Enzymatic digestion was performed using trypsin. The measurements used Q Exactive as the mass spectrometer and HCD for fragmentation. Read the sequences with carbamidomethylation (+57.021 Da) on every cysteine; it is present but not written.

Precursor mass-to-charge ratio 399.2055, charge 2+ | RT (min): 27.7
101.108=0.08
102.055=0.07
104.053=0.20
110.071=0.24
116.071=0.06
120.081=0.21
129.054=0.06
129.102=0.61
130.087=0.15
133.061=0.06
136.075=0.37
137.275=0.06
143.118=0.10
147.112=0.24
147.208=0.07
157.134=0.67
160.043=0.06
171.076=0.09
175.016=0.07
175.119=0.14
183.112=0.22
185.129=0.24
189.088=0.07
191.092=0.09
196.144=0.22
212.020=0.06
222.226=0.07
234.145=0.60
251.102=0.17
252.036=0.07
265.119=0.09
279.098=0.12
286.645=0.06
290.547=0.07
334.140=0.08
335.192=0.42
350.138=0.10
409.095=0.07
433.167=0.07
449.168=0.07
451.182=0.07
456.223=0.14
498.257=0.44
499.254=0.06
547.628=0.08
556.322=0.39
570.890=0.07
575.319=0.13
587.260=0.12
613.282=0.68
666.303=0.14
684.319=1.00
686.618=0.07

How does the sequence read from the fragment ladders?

With a charge of 2+, the precursor at m/z 399.2055 amounts to 796.396 Da as a neutral molecule.

Series: y; read from: C-terminus; start: water plus a proton (19.018):
y1 147.112: +128.094 = K
y2 234.145: +87.033 = S
y3 335.192: +101.047 = T
y4 498.257: +163.065 = Y
y5 613.282: +115.025 = D
y6 684.319: +71.037 = A
Beyond the last y ion, up to the whole peptide (MH+): 113.08 = L/I

Sequence matched: LADYTSK (theoretical mass 796.397 Da). Telling L from I takes more than these masses.

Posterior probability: 99%
Fragment ions: immonium K 101.108; y1-H2O+ 129.102; y1-NH3+ 130.087; immonium Y 136.075; y1+ 147.112; a2+ 157.134; TS-H2O internal 171.076; b2+ 185.129; TS internal 189.088; y2+ 234.145; DY-CO internal 251.102; YT internal 265.119; DY internal 279.098; y3+ 335.192; ADYT internal 451.182; y4+ 498.257; y5+ 613.282; y6-H2O+ 666.303; y6+ 684.319